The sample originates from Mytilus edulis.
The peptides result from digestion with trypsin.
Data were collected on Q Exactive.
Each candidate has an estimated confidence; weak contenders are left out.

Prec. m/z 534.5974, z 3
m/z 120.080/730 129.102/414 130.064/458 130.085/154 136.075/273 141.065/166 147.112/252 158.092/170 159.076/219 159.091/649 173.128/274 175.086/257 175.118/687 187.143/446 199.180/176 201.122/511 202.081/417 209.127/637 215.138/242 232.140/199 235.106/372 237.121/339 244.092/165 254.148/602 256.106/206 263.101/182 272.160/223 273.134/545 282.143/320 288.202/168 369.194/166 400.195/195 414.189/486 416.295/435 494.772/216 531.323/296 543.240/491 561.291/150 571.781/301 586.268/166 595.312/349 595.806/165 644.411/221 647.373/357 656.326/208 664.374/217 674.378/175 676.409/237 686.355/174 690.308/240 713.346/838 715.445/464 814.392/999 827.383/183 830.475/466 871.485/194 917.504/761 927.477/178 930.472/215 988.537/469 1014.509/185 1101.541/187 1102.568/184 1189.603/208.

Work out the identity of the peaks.
175.118,y1+
369.194,y3+
543.240,y4+
656.326,y5+
713.346,y6+
814.392,y7+
927.477,y8+
1014.509,y9+
1101.541,y10+
158.092,y1-NH3+
273.134,a2+
254.148,int LTG-H2O
272.160,int LTG
159.091,immonium W

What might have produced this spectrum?
#1 NWLSSSLTGLC[+71.0371]GHR | fairly confident, 90%

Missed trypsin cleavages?
Zero missed sites.

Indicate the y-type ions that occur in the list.
y1, y3, y4, y5, y6, y7, y8, y9 and y10.